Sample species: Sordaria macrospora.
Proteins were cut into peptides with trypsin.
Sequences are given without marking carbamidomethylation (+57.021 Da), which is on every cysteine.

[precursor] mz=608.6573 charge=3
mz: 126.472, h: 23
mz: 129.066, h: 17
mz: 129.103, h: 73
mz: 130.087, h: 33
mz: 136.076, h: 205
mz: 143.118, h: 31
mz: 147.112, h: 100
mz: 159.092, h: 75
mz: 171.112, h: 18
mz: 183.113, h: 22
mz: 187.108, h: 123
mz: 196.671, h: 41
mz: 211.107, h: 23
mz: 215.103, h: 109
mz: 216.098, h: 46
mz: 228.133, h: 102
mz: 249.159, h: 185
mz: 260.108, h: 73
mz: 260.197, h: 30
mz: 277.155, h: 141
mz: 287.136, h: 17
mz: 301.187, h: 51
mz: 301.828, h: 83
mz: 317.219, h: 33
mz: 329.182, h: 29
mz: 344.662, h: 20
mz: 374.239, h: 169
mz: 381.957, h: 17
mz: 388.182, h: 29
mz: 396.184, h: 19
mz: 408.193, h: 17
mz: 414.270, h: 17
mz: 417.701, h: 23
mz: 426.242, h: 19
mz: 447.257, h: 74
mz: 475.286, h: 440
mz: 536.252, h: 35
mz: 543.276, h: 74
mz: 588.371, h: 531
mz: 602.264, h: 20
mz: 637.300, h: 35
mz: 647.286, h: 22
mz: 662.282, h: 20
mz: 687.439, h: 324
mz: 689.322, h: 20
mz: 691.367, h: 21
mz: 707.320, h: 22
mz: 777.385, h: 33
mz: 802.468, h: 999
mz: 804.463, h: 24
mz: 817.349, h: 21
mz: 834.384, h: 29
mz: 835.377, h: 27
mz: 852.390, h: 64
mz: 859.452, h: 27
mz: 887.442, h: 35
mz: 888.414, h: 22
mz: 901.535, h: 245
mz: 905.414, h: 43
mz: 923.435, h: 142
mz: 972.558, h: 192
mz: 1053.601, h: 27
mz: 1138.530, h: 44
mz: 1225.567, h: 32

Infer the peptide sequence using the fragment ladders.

The precursor m/z of 608.6573 at charge 3+ translates to a neutral mass of 1822.950 Da.

From a start of water plus a proton (19.018), the y ions read from the C-terminal end:
y1 147.112: +128.094 = K
y2 260.197: +113.085 = L/I
y3 317.219: +57.022 = G
y4 374.239: +57.020 = G
y5 475.286: +101.047 = T
y6 588.371: +113.085 = L/I
y7 687.439: +99.068 = V
y8 802.468: +115.029 = D
y9 901.535: +99.067 = V
MH+ minus the last y ion: 922.42 = an unresolved gap

With a proton (1.007) as the starting point, the b ladder from the N-terminus reads:
b2 277.155: +276.148 = possibly L/I + Y (order not shown)
b3 408.193: +131.038 = M
b4 536.252: +128.059 = Q
b5 637.300: +101.048 = T
b7 852.390: +215.090 = possibly N + T, or Q + S (order not shown)
b8 923.435: +71.045 = A

Sequence with mass gaps: {276.148}MQT{215.090}AVDVLTGGLK. Leu and Ile weigh the same, so both are written L.

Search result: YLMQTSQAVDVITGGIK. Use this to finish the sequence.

Gap 276.148 -> YL (276.147)
Gap 215.090 -> SQ (215.091)
Its calculated mass is 1822.950 Da, and the precursor gives 1822.950.

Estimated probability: 99%
Fragment ions:
- y1 +K, 147.112
- y2 +I, 260.197
- y3 +G, 317.219
- y4 +G, 374.239
- y5 +T, 475.286
- y6 +I, 588.371
- y7 +V, 687.439
- y8 +D, 802.468
- y9 +V, 901.535
- b2 +YL, 277.155
- b3 +M, 408.193
- b4 +Q, 536.252
- b5 +T, 637.300
- b7 +SQ, 852.390
- b8 +A, 923.435
- y1-H2O, 129.103
- y1-NH3, 130.087
- b7-H2O, 834.384
- b8-H2O, 905.414
- a2, 249.159
- int. AV-CO, 143.118
- int. AV, 171.112
- int. VD-CO, 187.108
- int. VD, 215.103
- int. SQ, 216.098
- int. GGI, 228.133
- int. MQ, 260.108
- int. SQA, 287.136
- int. ITGG, 329.182
- int. TSQA, 388.182
- imm. Y, 136.076